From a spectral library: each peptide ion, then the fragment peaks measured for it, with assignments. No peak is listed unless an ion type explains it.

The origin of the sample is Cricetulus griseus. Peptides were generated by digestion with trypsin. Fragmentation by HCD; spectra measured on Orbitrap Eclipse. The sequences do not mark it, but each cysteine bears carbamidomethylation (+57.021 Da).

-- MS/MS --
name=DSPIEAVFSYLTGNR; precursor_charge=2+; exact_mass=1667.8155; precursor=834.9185
peak_mz	abundance	Ion
175.119	0.13	y1
183.149	0.27	internal PI-CO
211.144	0.18	internal PI
282.109	0.22	b3-H2O
300.119	0.13	b3
340.187	0.33	internal PIE
346.183	0.15	y3
385.209	0.08	a4
395.192	0.04	b4-H2O
411.224	0.27	internal PIEA
413.204	0.09	b4
447.231	0.23	y4
510.293	0.14	internal PIEAV
524.237	0.04	b5-H2O
542.247	0.14	b5
560.316	0.16	y5
595.273	0.11	b6-H2O
613.284	0.22	b6
657.361	0.03	internal PIEAVF
694.343	0.05	b7-H2O
712.351	0.13	b7
723.379	0.19	y6
733.887	0.15	y13 2+
810.411	0.49	y7
859.419	0.05	b8
957.480	1.00	y8
1056.549	0.50	y9
1127.585	0.52	y10
1256.628	0.47	y11
1369.712	0.09	y12
Match confidence: 99%

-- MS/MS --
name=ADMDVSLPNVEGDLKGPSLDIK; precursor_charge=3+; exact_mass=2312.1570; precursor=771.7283
peak_mz	abundance	Ion
187.072	0.07	b2
212.103	0.11	internal PN
247.075	0.15	internal DM
260.197	0.19	y2
311.172	0.06	internal PNV
318.112	0.04	b3
362.103	0.10	internal DMD
401.168	0.05	internal VEGD
415.129	0.04	b4-H2O
433.140	0.22	b4
440.215	0.05	internal PNVE
504.214	0.06	a5
532.209	0.07	b5
612.263	0.05	internal PNVEGD
672.393	0.04	y6
729.416	0.15	y7
742.902	0.04	y14 2+
782.920	0.06	y15-NH3 2+
791.429	1.00	y15 2+
847.971	0.17	y16 2+
857.511	0.05	y8
891.487	0.41	y17 2+
941.022	0.12	y18 2+
970.595	0.07	y9
998.535	0.11	y19 2+
1142.642	0.09	y11
1271.685	0.10	y12
1581.849	0.09	y15
Match confidence: 99%

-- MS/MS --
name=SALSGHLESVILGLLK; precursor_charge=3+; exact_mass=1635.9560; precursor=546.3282
peak_mz	abundance	Ion
147.113	0.12	y1
159.077	0.38	b2
201.123	0.11	internal LS
260.197	0.17	y2
272.161	0.06	b3
282.120	0.12	internal SGH
395.205	0.12	internal LSGH
430.303	0.24	y4
543.388	0.22	y5
611.384	0.14	y11 2+
639.893	0.15	y12 2+
656.471	0.17	y6
674.405	0.06	y13-H2O 2+
683.409	0.54	y13 2+
730.949	0.11	y14-H2O 2+
739.951	1.00	y14 2+
775.469	0.09	y15 2+
842.572	0.18	y8
864.423	0.07	b9-H2O
882.431	0.06	b9
963.485	0.06	b10-H2O
971.614	0.25	y9
981.500	0.06	b10
1084.699	0.20	y10
Match confidence: 99%

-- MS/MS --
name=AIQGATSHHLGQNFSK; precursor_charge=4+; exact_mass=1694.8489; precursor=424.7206
peak_mz	abundance	Ion
147.113	0.22	y1
157.134	1.00	a2
185.129	0.17	b2
225.099	0.09	internal SH
234.145	0.21	y2
251.151	0.10	internal HL
381.214	0.09	y3
465.745	0.21	y8 2+
495.257	0.10	y4
534.274	0.16	y9 2+
577.790	0.20	y10 2+
628.314	0.24	y11 2+
663.832	0.08	y12 2+
680.337	0.45	y6
692.343	0.17	y13 2+
747.860	0.07	y14-NH3 2+
793.421	0.29	y7
930.480	0.22	y8
Match confidence: 99%

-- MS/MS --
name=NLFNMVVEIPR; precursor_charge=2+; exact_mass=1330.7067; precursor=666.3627
peak_mz	abundance	Ion
120.081	0.27	imm F
175.119	0.05	y1
200.140	1.00	a2
228.135	0.44	b2
255.146	0.06	y2-NH3
262.119	0.12	internal FN
272.172	0.32	y2
345.160	0.03	internal NMV
357.193	0.04	b3-H2O
358.177	0.04	b3-NH3
375.204	0.35	b3
385.257	0.21	y3
393.160	0.06	internal FNM
444.226	0.03	internal NMVV
472.220	0.06	b4-NH3
489.246	0.08	b4
514.299	0.24	y4
544.289	0.03	y9-NH3 2+
603.261	0.05	b5-NH3
613.368	0.69	y5
620.287	0.11	b5
702.330	0.04	b6-NH3
712.436	0.65	y6
719.355	0.03	b6
843.477	0.44	y7
940.494	0.06	y8-NH3
957.520	0.96	y8
1087.561	0.11	y9-NH3
1104.588	0.98	y9
Match confidence: 99%

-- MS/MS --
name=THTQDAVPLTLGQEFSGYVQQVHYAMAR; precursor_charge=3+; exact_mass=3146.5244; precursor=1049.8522
peak_mz	abundance	Ion
175.119	0.23	y1
239.114	0.76	b2
294.182	0.12	internal PLT-H2O
312.193	0.13	internal PLT
340.163	0.25	b3
377.198	0.10	y3
448.235	0.23	y4
583.249	0.17	b5
611.299	0.34	y5
654.286	0.34	b6
725.359	0.18	a7
735.344	0.41	b7-H2O
748.358	0.45	y6
753.354	1.00	b7
847.425	0.21	y7
963.492	0.14	b9
975.485	0.20	y8
1044.181	0.14	parent-NH3 3+
1103.544	0.37	y9
1189.591	0.10	y21-NH3 2+
1198.100	0.27	y21 2+
1202.611	0.25	y10
1422.695	0.20	y12
1423.700	0.26	y12 M+1
1509.728	0.21	y13
1510.732	0.26	y13 M+1
1656.797	0.17	y14
1657.796	0.23	y14 M+1
1785.851	0.12	y15
1786.845	0.15	y15 M+1
Match confidence: 99%